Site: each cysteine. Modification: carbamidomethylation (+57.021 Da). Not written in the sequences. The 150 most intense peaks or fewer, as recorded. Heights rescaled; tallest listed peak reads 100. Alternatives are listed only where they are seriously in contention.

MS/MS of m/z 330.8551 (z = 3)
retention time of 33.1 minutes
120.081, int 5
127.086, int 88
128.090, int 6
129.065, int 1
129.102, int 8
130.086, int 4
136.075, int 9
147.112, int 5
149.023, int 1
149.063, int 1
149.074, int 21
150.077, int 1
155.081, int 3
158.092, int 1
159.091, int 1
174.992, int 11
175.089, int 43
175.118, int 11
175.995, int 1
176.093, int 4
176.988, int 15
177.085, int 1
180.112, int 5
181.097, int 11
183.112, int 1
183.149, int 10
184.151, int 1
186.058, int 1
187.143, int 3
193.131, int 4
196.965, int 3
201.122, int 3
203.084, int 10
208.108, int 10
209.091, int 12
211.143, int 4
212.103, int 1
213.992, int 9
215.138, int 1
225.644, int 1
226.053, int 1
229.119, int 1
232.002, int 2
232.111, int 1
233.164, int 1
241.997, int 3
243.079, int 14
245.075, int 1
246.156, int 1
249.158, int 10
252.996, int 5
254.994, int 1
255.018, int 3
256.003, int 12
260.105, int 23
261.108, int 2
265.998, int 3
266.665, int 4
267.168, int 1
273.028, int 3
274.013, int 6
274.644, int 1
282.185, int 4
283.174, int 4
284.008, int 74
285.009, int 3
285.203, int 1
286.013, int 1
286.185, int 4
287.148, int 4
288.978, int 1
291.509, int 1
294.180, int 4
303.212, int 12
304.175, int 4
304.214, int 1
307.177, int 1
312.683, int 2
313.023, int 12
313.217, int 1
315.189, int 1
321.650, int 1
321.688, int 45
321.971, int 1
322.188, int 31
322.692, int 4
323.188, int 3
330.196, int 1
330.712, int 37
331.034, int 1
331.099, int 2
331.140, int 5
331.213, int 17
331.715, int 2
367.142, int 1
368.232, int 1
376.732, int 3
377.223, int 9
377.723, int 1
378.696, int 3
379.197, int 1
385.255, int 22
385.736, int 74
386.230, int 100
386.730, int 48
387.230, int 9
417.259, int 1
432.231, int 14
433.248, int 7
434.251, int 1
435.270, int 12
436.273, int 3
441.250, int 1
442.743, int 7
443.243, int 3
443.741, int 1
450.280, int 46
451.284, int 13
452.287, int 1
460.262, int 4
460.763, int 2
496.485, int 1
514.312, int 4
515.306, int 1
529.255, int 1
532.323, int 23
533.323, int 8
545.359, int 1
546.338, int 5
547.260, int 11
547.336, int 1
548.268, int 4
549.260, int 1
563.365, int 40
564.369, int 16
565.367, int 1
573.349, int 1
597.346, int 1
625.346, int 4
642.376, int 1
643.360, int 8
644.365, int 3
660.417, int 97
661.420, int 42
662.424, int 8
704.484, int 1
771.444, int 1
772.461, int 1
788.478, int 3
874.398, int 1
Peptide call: AMQPLFRK, confident, 99%
PTMs: none
Calculated mass: 989.5481 Da
Matched intensity: 39%
Protein match: Thioredoxin domain-containing protein 3 (NME8, Q8N427)
Protein's organism: Homo sapiens
Neutral mass: 989.543 Da
Peak identities: 120.081 imm. F, 129.102 y1-H2O, 130.086 y1-NH3, 147.112 y1, 175.089 a2, 176.093 a2 13C, 203.084 b2, 225.644 y3^2, 282.185 y4^2, 285.203 y2-H2O, 286.185 y2-NH3, 303.212 y2, 304.214 y2 13C, 307.177 y7^3, 386.230 y6-NH3^2, 386.730 y6-NH3^2 13C, 387.230 y6-NH3^2 13C2, 417.259 internal LFR, 450.280 y3, 451.284 y3 13C, 452.287 y3 13C2, 460.262 y7^2, 460.763 y7^2 13C, 514.312 internal PLFR, 546.338 y4-NH3, 547.336 y4-NH3 13C, 563.365 y4, 564.369 y4 13C, 565.367 y4 13C2, 660.417 y5, 661.420 y5 13C, 662.424 y5 13C2, 771.444 y6-NH3, 788.478 y6

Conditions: Species of origin: Homo sapiens. Peptides were produced with trypsin as the protease. How were the ions fragmented? By HCD.